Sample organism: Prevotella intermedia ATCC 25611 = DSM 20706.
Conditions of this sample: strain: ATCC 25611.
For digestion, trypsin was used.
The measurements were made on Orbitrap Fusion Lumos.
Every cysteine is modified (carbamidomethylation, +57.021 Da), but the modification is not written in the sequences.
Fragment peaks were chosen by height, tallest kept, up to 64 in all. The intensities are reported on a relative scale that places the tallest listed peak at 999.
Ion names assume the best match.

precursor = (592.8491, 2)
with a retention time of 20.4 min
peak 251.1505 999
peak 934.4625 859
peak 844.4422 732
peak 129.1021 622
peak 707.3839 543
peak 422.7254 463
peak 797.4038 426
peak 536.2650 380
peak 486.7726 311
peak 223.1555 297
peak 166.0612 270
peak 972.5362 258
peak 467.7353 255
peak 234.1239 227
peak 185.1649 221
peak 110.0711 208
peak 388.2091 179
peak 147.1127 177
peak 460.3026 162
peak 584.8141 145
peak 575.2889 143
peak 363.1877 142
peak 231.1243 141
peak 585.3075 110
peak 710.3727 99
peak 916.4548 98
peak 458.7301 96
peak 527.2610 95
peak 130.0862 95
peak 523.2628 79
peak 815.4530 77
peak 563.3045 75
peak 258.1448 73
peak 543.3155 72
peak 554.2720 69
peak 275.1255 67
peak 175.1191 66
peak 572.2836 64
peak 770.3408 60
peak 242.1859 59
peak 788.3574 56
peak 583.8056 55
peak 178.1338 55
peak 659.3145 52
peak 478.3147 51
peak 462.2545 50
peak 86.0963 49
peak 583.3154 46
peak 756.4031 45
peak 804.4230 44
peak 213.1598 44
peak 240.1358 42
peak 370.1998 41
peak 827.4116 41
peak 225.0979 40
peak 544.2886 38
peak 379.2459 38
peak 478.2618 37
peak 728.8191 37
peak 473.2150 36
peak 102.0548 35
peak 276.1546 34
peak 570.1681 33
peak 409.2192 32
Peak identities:
86.0963,L/I immonium
110.0711,H immonium
175.1191,y1
185.1649,a2
213.1598,b2
379.2459,IKH internal
409.2192,y3
422.7254,y7 2+
460.3026,b4-H2O
478.2618,y8-NH3 2+
478.3147,b4
486.7726,y8 2+
523.2628,y4
543.3155,y9 2+
707.3839,y6
827.4116,y7-NH3
844.4422,y7
972.5362,y8
Match: VIKHIANAYR
Reliability: 99%
Modified residues: none
Mass error: +0.9 ppm
Explained intensity: 32%
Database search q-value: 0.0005
Precursor neutral mass: 1183.684 Da
Order not shown by the fragments: I5-A6, A8-Y9
Apparently also in the isolation window: LHHSFTVSEK, 2+, precursor 592.81. Ions: y1 147.1127, b2 251.1505, y2 276.1546, y3 363.1877, b3 388.2091, y4 462.2545, y5 563.3045, y6 710.3727, y7 797.4038, y8 934.4625